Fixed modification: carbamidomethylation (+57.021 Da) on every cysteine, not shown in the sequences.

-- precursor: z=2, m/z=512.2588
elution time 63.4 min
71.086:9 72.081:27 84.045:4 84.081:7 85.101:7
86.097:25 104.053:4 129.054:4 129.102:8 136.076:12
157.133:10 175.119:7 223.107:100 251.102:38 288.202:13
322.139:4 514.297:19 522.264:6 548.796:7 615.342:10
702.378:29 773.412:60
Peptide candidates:
1. SYASTPELR [firm]
Formula: C44H70N12O16
Calculated mass: 1022.5033 Da
Explained intensity: 78%
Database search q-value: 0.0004
Order taken from the database: S1-Y2, P6-E7
Marked peaks:
223.107,a2
773.412,y7
251.102,b2
702.378,y6
86.097,immonium L/I
514.297,y4
288.202,y2
136.076,immonium Y
615.342,y5
175.119,y1
322.139,b3
84.045,immonium E-H2O

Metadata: Source organism: Homo sapiens. Recorded for this sample: strain: MiaPaCa-2; material: cell lysate immunoprecipitate; treatment: glucose starvation; time: 24 h; extract: anti-GFP immunoprecipitation (GFP-Trap). The proteins were cleaved with trypsin. These are HCD spectra acquired on Q Exactive Plus.